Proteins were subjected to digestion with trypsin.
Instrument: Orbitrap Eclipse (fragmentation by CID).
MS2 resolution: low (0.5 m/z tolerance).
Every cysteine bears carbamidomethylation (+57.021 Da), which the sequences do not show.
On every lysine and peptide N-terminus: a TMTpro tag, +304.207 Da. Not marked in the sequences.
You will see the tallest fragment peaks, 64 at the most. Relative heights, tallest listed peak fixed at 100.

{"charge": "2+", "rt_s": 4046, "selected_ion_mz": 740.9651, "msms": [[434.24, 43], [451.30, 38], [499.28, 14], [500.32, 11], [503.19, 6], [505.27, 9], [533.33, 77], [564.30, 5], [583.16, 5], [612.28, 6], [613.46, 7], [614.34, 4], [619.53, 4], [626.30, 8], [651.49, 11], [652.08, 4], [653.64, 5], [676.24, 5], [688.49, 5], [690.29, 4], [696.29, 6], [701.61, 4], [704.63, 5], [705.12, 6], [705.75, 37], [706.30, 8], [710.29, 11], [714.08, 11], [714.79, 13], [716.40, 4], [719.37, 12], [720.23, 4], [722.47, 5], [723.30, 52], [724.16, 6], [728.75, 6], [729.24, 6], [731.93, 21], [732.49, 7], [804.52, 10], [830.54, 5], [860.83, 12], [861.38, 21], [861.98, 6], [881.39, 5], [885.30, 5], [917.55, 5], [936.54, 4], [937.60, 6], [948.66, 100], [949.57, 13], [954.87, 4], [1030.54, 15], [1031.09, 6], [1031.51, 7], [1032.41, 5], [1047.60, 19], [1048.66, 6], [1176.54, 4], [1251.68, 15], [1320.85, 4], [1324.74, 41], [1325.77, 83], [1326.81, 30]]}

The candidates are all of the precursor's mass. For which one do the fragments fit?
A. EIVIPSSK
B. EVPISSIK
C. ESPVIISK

The answer is EVPISSIK, option B. Matches (b and y ions) = 5 for A, 10 for B and 6 for C.

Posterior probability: 0.90
Peaks accounted for: b1 434.24 | y1 451.30 | a2 505.27 | b2 533.33 | y2 564.30 | b3-H2O 612.28 | y3 651.49 | precursor-H2O++ 731.93 | b5 830.54 | b6 917.55 | y6 948.66 | y6 isotope 949.57 | b7 1030.54 | y7 1047.60 | y7 isotope 1048.66